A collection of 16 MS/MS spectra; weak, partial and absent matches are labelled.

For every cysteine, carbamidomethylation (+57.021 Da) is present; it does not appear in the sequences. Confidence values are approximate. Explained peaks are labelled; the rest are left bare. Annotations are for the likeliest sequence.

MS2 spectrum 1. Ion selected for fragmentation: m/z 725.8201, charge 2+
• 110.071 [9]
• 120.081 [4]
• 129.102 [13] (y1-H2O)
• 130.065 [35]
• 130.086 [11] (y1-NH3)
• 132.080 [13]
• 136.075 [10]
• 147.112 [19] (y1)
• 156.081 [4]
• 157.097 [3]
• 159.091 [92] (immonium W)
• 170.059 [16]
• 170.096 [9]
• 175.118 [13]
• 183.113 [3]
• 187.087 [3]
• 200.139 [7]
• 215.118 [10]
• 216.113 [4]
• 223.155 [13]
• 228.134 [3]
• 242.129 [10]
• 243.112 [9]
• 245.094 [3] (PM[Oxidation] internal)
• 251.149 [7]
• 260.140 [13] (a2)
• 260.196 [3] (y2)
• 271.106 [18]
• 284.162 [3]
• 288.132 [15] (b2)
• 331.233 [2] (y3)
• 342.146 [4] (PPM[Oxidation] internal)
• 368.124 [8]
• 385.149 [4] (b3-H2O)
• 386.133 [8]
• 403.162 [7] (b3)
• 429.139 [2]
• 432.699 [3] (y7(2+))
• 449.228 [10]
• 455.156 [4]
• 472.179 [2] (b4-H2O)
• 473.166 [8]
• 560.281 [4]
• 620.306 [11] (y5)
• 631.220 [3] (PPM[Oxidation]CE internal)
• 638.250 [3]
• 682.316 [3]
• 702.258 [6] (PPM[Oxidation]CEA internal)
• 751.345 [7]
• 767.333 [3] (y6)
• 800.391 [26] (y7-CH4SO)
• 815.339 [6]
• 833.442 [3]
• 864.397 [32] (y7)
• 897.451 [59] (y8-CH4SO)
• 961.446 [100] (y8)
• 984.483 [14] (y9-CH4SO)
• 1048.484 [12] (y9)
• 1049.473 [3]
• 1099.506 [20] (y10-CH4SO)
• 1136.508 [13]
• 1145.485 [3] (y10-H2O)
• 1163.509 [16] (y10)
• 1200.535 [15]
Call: WTDSPPM[Oxidation]CEAIK
Match probability: 0.99
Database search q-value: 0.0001
Protein: P-selectin (SELP, P16109)
Location: 560-571
Taxon: Homo sapiens
Order not fixed by the main ion series: W1-T2, C8-E9

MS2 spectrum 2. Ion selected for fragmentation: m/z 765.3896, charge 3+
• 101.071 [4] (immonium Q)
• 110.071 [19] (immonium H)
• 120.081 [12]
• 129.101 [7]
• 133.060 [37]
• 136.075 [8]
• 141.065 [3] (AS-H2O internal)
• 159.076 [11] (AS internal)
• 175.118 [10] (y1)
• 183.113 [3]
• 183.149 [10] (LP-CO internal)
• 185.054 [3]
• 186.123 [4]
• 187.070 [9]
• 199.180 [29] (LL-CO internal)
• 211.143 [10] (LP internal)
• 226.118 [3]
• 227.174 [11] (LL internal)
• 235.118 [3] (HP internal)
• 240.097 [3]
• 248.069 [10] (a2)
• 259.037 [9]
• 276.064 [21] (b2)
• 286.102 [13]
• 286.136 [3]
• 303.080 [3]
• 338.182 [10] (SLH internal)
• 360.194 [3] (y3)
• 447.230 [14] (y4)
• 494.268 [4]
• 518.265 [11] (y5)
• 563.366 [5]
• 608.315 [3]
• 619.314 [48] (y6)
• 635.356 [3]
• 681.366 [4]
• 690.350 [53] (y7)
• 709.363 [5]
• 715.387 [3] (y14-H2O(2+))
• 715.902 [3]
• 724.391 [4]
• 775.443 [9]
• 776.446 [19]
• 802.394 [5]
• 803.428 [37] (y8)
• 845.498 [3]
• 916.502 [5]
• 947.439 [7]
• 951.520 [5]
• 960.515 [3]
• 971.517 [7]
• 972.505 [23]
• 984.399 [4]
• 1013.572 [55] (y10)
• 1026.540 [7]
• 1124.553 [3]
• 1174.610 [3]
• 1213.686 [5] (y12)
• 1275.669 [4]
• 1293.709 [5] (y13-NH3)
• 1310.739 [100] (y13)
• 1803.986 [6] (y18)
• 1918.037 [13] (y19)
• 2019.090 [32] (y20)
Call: DCTNGVSLHPSLPLLATASGQR
Match probability: 0.99
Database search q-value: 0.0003
Protein: Telomerase Cajal body protein 1 (WRAP53, Q9BUR4)
Location: 462-483
Taxon: Homo sapiens
Order not fixed by the main ion series: D1-C2, G5-H9, S11-L12, P13-L14, G20-Q21

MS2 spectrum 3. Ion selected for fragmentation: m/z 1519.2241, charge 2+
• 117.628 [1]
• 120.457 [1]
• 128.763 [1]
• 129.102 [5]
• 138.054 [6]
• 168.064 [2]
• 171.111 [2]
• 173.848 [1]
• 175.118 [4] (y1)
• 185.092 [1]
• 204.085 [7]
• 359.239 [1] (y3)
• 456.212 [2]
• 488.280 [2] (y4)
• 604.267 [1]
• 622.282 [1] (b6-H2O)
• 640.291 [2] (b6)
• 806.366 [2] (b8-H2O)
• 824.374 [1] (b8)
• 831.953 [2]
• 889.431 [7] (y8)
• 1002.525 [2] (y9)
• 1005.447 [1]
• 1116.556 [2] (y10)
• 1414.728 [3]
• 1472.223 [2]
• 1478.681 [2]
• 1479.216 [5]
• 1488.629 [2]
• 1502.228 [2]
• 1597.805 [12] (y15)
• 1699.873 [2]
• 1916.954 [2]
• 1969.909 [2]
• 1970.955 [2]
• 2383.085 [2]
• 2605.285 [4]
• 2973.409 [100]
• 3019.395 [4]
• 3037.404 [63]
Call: [Gln->pyro-Glu]-QEKPSSPSPM[Oxidation]PSSTPSPSLNLGNTEEAIR
Match probability: 0.90
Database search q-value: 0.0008
Protein: Caveolae-associated protein 2 (CAVIN2, O95810)
Location: 20-48
Taxon: Homo sapiens
Order not fixed by the main ion series: Q1-S6, P7-S8, P9-T14, P15-L19, G22-E25, A27-I28

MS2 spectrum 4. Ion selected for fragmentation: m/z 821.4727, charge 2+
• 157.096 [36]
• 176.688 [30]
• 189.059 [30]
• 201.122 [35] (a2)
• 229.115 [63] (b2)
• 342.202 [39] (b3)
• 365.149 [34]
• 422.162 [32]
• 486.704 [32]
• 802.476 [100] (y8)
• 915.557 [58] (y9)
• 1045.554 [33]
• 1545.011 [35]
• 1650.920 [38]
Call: DLIAWQIPFLGAGIK
Match probability: 0.90
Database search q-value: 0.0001
Protein: Dedicator of cytokinesis protein 2 (DOCK2, Q92608)
Location: 1571-1585
Taxon: Homo sapiens
Order not fixed by the main ion series: D1-L2, A4-Q6, P8-K15

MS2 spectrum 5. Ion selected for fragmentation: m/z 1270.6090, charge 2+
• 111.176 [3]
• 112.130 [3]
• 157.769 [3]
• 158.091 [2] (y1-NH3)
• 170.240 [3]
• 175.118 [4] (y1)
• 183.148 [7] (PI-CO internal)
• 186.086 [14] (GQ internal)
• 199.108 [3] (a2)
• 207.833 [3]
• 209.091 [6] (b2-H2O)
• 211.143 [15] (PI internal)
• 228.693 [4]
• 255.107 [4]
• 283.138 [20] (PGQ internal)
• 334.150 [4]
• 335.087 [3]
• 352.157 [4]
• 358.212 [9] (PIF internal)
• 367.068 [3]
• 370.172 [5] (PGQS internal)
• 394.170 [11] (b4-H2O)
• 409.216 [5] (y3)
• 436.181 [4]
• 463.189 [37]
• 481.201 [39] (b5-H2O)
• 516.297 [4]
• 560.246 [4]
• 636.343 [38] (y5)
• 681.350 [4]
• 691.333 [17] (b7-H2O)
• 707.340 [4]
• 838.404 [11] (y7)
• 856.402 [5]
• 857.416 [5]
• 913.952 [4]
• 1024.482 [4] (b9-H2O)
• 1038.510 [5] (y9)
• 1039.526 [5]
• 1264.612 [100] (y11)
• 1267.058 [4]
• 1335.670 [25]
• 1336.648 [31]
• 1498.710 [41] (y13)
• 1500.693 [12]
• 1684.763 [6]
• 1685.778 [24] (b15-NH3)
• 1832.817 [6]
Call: EPGQSPIFWYAPESLSDNIFSR
Match probability: 0.90
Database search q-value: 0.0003
Protein: Tyrosine-protein kinase JAK3 (JAK3, P52333)
Location: 985-1006
Taxon: Homo sapiens
Order not fixed by the main ion series: E1-W9, Y10-A11, P12-E13, S14-L15, S16-D17, N18-I19, F20-S21

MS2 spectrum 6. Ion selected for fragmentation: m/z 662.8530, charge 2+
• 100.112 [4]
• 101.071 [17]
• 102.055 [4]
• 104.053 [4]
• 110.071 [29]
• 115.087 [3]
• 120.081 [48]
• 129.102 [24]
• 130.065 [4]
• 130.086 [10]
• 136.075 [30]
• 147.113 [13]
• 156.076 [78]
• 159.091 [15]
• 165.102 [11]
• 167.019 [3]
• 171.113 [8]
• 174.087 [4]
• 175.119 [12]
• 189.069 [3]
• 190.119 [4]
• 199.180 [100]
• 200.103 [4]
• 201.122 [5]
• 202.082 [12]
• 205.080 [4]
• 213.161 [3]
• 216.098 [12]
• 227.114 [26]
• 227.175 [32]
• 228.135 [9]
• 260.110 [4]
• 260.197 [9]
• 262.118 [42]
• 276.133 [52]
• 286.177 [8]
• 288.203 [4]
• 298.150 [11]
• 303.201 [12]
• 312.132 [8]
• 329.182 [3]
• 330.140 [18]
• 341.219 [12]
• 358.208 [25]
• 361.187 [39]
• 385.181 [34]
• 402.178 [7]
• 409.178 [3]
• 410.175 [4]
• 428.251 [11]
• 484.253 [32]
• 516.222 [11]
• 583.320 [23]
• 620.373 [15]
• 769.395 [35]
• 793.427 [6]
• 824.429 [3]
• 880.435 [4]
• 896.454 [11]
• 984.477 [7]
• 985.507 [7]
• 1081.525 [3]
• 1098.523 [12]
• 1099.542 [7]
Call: not identified

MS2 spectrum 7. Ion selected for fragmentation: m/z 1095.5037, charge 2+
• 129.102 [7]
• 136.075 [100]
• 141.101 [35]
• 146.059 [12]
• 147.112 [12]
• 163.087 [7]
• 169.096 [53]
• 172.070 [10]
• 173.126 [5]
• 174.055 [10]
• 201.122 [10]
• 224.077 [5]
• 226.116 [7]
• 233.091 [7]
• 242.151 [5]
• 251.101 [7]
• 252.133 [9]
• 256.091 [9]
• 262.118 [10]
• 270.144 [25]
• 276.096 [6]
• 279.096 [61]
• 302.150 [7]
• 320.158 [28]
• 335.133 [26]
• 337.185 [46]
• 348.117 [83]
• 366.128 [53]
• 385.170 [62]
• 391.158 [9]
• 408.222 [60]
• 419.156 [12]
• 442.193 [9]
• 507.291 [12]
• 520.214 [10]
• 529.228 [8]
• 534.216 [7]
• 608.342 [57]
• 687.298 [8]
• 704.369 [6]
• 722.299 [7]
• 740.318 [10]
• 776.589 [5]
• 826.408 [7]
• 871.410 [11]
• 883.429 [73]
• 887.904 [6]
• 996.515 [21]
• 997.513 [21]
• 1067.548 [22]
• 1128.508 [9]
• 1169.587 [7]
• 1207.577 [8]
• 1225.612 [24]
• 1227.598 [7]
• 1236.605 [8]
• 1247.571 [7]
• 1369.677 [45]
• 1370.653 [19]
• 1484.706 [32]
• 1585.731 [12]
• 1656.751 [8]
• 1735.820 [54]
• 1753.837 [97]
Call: no confident match

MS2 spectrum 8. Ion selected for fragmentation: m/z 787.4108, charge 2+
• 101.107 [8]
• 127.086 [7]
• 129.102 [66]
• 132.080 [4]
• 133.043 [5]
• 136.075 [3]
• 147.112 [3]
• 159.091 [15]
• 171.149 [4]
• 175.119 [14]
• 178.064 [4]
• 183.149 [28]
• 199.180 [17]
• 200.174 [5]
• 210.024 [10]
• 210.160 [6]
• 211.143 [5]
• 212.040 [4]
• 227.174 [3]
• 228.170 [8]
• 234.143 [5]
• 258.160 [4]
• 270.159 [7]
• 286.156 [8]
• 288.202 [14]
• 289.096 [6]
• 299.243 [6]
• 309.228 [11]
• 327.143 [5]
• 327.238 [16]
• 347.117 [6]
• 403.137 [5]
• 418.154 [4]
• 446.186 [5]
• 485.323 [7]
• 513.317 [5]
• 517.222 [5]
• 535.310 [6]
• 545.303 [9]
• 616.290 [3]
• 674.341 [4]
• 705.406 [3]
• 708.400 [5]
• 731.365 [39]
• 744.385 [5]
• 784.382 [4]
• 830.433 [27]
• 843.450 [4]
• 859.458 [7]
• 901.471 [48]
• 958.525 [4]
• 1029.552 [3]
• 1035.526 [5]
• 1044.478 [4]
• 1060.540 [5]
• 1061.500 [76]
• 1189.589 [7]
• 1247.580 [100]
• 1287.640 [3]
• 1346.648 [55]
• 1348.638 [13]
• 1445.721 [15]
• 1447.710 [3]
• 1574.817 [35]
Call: unknown

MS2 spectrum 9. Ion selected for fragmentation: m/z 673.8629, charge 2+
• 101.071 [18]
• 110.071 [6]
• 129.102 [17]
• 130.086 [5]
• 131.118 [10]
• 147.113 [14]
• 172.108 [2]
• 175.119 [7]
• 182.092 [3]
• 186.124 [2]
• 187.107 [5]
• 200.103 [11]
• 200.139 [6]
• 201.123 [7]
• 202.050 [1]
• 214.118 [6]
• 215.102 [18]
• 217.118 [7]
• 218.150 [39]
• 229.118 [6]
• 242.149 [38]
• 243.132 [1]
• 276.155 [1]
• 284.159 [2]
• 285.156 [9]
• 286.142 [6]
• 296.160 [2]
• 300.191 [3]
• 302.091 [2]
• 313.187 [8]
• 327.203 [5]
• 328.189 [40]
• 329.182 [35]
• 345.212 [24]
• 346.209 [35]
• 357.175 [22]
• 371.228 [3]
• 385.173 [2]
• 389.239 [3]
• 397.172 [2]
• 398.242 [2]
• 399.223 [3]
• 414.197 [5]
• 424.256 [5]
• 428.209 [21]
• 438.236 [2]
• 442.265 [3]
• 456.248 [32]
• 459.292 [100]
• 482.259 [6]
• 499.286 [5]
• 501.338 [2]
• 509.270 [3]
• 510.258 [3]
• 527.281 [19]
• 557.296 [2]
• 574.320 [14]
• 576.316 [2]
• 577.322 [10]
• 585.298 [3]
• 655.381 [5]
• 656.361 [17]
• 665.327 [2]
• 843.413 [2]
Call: unknown

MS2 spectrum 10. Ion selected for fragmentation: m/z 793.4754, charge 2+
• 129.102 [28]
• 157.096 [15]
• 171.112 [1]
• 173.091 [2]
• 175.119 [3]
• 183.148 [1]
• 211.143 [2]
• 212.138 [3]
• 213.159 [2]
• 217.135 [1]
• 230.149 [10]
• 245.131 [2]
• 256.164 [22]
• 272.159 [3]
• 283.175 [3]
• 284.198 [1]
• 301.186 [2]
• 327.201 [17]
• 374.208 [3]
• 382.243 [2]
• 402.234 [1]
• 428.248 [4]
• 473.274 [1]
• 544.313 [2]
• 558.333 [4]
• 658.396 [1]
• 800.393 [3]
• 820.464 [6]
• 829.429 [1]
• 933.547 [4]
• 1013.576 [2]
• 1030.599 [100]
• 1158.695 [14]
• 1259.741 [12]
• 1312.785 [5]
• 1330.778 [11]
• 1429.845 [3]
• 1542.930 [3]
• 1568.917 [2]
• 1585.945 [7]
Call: unassigned

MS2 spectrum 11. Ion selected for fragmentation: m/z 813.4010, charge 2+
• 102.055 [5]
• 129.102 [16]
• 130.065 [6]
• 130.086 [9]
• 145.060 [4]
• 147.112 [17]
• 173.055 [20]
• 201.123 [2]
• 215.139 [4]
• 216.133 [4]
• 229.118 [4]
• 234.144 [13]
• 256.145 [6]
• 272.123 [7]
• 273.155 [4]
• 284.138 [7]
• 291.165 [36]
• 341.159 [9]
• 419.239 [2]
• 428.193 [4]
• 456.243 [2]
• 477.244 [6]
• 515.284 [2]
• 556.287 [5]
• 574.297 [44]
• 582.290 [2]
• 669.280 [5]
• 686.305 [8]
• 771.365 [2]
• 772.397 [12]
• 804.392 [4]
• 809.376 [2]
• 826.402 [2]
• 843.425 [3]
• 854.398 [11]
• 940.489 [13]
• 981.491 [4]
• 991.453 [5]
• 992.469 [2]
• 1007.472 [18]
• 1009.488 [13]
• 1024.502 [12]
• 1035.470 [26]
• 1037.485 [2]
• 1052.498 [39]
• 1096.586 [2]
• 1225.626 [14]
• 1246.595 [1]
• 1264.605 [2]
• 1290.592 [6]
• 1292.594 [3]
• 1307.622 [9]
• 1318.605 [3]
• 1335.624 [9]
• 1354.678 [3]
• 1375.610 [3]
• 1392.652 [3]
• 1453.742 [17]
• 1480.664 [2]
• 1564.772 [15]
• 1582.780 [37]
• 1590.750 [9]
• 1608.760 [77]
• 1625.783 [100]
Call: no confident match

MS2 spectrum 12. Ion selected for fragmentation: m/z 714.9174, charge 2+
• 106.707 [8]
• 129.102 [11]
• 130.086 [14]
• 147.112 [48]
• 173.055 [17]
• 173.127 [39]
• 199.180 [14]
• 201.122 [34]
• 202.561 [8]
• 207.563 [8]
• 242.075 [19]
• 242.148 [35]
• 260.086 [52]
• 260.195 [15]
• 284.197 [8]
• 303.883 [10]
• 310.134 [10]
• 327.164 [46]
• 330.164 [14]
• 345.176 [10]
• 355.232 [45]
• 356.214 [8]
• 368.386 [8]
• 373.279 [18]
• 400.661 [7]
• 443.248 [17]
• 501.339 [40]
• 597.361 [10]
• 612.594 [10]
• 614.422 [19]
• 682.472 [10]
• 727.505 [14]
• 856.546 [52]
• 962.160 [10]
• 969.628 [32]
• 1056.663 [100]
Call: unidentified

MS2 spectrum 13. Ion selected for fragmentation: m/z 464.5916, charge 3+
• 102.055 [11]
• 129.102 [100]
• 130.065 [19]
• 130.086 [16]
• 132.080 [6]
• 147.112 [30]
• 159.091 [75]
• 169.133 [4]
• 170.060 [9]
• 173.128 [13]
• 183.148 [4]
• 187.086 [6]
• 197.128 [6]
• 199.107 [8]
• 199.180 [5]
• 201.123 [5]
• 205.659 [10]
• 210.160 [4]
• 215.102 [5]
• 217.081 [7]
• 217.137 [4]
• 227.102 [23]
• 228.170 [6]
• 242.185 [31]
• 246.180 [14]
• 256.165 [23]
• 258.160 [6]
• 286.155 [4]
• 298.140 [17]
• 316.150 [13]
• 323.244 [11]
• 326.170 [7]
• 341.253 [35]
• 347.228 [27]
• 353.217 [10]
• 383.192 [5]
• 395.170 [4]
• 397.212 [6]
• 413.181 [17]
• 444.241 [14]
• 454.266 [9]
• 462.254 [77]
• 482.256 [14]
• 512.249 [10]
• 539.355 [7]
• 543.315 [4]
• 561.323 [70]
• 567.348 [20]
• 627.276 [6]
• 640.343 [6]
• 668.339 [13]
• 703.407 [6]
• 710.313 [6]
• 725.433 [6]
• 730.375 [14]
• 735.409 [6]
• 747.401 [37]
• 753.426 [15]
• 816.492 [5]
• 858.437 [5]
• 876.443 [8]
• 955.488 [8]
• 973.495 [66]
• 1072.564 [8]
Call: unknown

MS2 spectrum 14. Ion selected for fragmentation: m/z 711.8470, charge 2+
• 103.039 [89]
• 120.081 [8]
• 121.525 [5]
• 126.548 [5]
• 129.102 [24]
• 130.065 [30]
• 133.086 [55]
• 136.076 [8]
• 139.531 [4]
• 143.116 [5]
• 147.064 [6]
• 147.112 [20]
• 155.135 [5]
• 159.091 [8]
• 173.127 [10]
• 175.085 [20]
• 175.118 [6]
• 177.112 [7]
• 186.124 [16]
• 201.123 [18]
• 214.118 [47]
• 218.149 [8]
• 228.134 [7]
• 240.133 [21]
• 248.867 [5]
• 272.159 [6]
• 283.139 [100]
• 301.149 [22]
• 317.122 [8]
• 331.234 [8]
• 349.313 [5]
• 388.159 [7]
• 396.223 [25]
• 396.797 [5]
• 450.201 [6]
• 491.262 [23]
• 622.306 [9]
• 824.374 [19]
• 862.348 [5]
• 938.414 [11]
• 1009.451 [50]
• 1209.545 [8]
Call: no reliable match

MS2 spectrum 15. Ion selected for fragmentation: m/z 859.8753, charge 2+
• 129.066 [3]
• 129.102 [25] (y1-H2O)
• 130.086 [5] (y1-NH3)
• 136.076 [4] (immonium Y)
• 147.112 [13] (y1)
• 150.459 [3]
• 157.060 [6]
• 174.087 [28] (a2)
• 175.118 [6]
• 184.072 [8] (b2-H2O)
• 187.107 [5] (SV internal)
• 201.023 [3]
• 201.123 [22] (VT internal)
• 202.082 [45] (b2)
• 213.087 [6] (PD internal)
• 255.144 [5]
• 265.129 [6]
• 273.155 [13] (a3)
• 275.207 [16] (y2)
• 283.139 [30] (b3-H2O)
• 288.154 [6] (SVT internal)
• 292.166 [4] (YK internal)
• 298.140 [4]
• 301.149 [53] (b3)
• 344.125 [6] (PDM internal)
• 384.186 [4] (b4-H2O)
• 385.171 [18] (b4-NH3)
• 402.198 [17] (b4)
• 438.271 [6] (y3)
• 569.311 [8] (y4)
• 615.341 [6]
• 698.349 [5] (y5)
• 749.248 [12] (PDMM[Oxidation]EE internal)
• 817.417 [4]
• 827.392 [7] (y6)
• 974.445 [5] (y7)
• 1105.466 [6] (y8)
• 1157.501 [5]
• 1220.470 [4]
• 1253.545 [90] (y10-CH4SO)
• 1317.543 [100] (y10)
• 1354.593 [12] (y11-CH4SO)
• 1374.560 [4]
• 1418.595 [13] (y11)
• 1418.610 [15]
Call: NSVTPDMM[Oxidation]EEMYKK
Match probability: 0.80
Also possible: NSVTPDM[Oxidation]MEEMYKK - 0.20
The doubt is over which residue is modified.
Protein: Large ribosomal subunit protein uL18 (RPL5, P46777)
Location: 229-242
Taxon: Homo sapiens

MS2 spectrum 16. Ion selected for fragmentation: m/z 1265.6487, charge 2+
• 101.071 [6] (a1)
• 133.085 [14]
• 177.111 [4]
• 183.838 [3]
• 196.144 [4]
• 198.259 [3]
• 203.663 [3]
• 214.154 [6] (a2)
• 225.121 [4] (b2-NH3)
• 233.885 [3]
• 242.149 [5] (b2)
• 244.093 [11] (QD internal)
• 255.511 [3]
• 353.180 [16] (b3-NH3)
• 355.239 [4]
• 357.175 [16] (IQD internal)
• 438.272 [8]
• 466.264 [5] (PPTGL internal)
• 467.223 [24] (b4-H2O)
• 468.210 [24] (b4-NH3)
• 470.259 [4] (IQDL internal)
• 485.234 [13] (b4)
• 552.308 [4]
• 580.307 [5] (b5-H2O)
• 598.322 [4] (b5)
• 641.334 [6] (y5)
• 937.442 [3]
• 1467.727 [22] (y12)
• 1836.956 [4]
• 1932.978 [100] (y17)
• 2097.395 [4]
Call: QIQDLPPTGLPEMNLLEMYSLK
Match probability: 0.60

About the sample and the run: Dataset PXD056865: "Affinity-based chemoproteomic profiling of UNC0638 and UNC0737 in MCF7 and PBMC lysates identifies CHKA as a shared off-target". Origin (species): Homo sapiens. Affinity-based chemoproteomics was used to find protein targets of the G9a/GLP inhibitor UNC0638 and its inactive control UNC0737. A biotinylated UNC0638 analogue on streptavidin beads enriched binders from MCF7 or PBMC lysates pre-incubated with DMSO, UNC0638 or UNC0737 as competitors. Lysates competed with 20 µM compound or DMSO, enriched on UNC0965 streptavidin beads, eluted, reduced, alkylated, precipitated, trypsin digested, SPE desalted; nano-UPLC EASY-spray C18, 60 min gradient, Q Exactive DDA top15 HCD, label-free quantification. The sample was digested using trypsin. MS used: Q Exactive. Where isotope peaks gave a fragment's charge, it was converted to its singly charged m/z.